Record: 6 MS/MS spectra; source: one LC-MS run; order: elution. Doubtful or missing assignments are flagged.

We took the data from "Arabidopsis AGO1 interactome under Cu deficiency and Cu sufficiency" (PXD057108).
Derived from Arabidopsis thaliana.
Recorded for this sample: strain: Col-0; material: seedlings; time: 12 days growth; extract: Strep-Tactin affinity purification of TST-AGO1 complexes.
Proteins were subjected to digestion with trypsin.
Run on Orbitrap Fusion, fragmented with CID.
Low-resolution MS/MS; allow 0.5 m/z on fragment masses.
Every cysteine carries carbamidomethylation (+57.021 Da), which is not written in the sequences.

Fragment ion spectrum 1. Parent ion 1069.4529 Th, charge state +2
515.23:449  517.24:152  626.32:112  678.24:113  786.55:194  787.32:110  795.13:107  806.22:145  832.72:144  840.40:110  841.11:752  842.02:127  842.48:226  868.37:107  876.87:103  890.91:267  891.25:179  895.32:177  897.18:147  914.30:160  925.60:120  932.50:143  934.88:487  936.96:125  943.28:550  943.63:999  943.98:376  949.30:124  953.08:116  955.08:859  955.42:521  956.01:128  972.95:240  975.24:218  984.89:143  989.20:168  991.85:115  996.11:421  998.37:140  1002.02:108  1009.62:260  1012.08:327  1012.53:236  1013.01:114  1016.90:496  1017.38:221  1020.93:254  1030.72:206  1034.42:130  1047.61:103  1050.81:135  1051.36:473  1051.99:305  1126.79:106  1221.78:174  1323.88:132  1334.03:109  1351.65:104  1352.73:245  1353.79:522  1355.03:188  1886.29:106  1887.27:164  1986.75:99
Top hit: HDPSSGSHSFSDNTRPAHDS
Probability: 0.90
Next best: none
Modifications: none | Molecular formula: C86H124N30O35 | Precursor error: +3.1 ppm | Residues the ladder does not order: H1-D2, P3-S11, T14-A17, H18-D19
Fragment annotation: 943.63 (y(18)²⁺), 1016.90 (b(19)²⁺), 890.91 (b(17)²⁺), 1012.53 (y(9)), 897.18 (y(8)), 678.24 (b(13)²⁺)

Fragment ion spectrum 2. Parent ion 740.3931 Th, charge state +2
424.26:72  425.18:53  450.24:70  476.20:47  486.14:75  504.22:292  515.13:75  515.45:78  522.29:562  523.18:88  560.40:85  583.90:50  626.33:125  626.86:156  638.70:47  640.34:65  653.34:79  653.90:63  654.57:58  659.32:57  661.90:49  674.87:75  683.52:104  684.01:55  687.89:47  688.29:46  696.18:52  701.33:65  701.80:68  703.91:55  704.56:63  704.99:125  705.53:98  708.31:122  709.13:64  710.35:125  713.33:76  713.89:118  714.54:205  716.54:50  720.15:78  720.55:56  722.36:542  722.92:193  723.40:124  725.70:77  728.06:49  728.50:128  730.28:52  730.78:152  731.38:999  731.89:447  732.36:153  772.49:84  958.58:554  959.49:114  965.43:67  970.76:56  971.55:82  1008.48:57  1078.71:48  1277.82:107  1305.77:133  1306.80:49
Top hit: unknown

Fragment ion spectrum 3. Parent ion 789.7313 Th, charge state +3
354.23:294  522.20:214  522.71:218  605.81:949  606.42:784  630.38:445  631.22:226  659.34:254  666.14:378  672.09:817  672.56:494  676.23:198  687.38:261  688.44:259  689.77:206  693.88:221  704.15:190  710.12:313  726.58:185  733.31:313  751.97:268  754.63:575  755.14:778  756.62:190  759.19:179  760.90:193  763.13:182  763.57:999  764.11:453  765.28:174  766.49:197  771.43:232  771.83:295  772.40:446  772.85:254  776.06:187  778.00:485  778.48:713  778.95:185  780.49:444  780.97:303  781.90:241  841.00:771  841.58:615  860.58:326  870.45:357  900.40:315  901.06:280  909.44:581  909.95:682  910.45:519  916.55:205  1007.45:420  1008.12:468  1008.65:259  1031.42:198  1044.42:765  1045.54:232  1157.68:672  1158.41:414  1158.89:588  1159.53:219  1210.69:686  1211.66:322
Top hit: [-17.0265]-QQNPVHTQQLPDKCYTLSVK
Probability: 0.90
Next best: none
Modifications: cyclisation to pyroglutamate on the N-terminus | Molecular formula: C103H163N29O33S | Precursor error: +1.3 ppm | Residues the ladder does not order: Q1-N3, P4-V5, T7-Q8, P11-K13, C14-K20
Fragment annotation: 605.81 (y(10)²⁺), 841.00 (y(14)²⁺), 1044.42 (b(9)), 1210.69 (y(10)), 909.95 (y(15)²⁺), 1157.68 (b(10)), 1007.45 (y(17)²⁺), 870.45 (y(7)), 1211.66 (y(10) iso1), 354.23 (b(3)), 687.38 (b(6)), 659.34 (a(6)), 771.43 (b(7)-NH3), 1045.54 (b(9) iso1), 522.71 (b(9)²⁺), 916.55 (b(8)), 726.58 (y(12)²⁺)

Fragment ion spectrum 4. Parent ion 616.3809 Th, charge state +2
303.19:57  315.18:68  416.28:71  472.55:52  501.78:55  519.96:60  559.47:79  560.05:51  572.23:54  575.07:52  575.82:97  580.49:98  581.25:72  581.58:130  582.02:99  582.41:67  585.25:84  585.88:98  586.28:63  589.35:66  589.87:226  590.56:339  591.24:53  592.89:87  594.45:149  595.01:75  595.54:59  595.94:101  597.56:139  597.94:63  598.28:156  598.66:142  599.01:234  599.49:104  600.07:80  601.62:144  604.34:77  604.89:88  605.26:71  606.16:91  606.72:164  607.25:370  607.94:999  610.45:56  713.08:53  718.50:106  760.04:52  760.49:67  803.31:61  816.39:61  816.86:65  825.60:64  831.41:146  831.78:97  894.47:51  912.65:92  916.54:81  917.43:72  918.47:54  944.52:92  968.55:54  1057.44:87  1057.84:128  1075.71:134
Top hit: RYSPTILLLR
Probability: 0.95
Next best: none
Modifications: none | Molecular formula: C57H98N16O14 | Precursor error: +2.0 ppm | Residues the ladder does not order: P4-I6
Fragment annotation: 607.25 (precursor-H2O²⁺), 831.41 (b(7)), 1075.71 (y(9)), 1057.84 (b(9)), 718.50 (b(6)), 944.52 (b(8)), 912.65 (y(8)), 825.60 (y(7)), 303.19 (b(2)-NH3), 610.45 (y(5)-NH3)

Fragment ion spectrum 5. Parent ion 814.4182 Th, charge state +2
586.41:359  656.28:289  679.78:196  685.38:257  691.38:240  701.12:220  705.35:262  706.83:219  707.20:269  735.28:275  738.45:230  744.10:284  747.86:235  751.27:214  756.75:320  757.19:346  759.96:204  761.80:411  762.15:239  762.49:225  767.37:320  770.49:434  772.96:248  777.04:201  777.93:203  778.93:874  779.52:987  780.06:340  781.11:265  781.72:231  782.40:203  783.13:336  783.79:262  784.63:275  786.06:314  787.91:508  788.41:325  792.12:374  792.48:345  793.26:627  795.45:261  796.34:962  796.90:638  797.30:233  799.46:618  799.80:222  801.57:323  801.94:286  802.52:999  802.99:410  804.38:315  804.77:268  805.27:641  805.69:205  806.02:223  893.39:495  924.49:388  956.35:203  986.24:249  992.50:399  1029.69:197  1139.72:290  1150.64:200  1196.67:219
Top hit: VFGQGFVSTGGLETTK
Probability: 0.85
Next best: none of these - 0.15
Modifications: none | Molecular formula: C73H114N18O24 | Precursor error: -2.1 ppm | Residues the ladder does not order: V1-F2, G3-Q4, S8-T9, G10-L12, E13-K16
Fragment annotation: 805.27 (precursor-H2O²⁺), 893.39 (y(9)), 992.50 (y(10)), 1139.72 (y(11)), 735.28 (b(7)), 705.35 (y(7)), 691.38 (y(14)²⁺), 1196.67 (y(12)), 1150.64 (b(12))

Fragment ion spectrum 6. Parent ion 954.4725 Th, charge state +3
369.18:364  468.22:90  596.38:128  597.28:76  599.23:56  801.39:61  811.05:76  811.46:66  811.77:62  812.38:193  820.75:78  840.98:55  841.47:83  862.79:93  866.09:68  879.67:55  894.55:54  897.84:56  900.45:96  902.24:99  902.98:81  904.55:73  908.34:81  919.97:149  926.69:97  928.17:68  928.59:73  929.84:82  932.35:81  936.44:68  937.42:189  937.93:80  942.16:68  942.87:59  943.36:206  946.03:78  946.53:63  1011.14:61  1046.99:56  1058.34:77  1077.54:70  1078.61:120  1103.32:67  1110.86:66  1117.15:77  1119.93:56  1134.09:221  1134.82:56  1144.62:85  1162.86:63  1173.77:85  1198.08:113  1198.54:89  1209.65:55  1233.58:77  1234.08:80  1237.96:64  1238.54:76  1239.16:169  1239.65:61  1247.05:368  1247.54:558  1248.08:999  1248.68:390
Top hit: unassigned